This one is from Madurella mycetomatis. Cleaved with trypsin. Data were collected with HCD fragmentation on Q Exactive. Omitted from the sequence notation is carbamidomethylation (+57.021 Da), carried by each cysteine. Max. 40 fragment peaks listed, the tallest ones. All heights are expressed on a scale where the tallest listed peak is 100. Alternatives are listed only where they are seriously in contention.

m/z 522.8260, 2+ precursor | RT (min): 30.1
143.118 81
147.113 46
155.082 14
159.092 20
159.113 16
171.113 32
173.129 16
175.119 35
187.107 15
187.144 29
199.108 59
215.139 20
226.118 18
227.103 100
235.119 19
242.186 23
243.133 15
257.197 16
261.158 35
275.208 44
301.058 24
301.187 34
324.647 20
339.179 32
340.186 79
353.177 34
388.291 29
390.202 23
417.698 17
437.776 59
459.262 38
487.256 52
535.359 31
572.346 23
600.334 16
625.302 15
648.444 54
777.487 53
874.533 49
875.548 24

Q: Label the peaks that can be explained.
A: {"y1 +K": 147.113, "y2 +K": 275.208, "y3 +L": 388.291, "y4 +F": 535.359, "y5 +L": 648.444, "y6 +E": 777.487, "y7 +P": 874.533, "y7++": 437.776, "b2 +VA": 171.113, "y2-H2O": 257.197, "a2": 143.118, "internal PEL": 340.186, "internal ELF": 390.202, "internal PELF": 487.256}

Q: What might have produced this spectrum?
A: VAPELFLKK (prob. 99%)

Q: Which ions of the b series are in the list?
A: b2.

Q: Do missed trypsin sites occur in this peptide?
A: Yes; the enzyme missed 1, after K8.

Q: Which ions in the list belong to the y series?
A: y1, y2, y3, y4, y5, y6 and y7.